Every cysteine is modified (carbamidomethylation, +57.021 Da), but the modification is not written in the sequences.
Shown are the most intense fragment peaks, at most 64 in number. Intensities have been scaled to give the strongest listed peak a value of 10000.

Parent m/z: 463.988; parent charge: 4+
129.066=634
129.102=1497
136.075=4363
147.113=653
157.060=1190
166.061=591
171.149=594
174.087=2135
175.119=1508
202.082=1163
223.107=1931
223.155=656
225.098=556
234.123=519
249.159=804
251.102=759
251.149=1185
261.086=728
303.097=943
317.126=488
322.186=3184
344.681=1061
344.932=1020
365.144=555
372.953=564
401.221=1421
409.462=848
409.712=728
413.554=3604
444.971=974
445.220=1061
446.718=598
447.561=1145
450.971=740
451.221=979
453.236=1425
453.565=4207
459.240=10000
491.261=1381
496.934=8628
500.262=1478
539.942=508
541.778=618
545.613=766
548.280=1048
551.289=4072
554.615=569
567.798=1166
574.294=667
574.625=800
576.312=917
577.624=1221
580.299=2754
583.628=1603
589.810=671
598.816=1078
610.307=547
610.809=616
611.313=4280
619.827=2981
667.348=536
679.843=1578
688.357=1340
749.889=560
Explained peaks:
175.119  y(1) +R
322.186  y(2) +F
548.280  y(4) +PE
401.221  y(6)++ +PR
576.312  y(9)++ +GHR
619.827  y(10)++ +S
413.554  y(10)+++
688.357  y(11)++ +H
459.240  y(11)+++
496.934  y(12)+++ +L
372.953  y(12)++++
551.289  y(13)+++ +Y
580.299  y(14)+++ +S
202.082  b(2) +NS
365.144  b(3) +Y
567.798  y(9)-NH3++
611.313  y(10)-NH3++
679.843  y(11)-NH3++
174.087  a(2)
223.107  internal-SY-CO
223.155  internal-LH-CO
225.098  internal-HS
251.102  internal-SY
251.149  internal-LH
136.075  imm. Y
Assignment: NSYLHSGHRPRPEFR [firm]
Molecular formula: C81H121N29O22
Theoretical neutral mass: 1851.9241 Da
Protein: Cytochrome c oxidase subunit 6A2, mitochondrial (COX6A2, Q02221)
Residues: 46-60
Taxon: Homo sapiens
Residues whose order the peaks leave open: G7-R9, P10-R11, P12-E13

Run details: Derived from Homo sapiens. Recorded for this sample: clinical group: histologically normal; time: fetal; material: heart; extract: basic reversed-phase peptide fractionation; method: basic reversed-phase fractionation, LTQ Orbitrap Elite; fraction: 21. Fragmentation technique: HCD.